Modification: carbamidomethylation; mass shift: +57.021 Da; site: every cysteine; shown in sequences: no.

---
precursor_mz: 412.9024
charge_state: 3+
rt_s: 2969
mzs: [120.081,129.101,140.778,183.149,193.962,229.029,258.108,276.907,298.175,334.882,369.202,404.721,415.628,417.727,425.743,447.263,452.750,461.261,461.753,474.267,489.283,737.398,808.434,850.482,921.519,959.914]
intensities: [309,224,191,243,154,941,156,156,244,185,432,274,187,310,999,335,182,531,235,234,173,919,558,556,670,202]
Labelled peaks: 258.108 -> int. GEA, 298.175 -> y3-H2O, 369.202 -> b7++, 425.743 -> b8++, 452.750 -> b9-NH3++, 461.261 -> b9++, 737.398 -> b7, 850.482 -> b8, 921.519 -> b9
Possible peptides:
- KTHLGEALAPLS (prob. 0.90)
PTMs: none | Molecular formula: C55H93N15O17 | Theoretical neutral mass: 1235.6874 Da | Mass error: -1.6 ppm | Share of listed intensity explained: 49% | Bonds covered: 3 of 11 | From protein: Neurosecretory protein VGF (VGF, O15240) | Position in protein: 255-266 | Organism: Homo sapiens | Precursor neutral mass: 1235.685 Da | Residues the ladder does not order: K1-A7, P10-S12

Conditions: Taxon: Homo sapiens. Sample conditions: material: frontal cortex; clinical group: Alzheimer's disease. The protease used was Lys-N. Spectra were recorded on Orbitrap Eclipse using HCD fragmentation.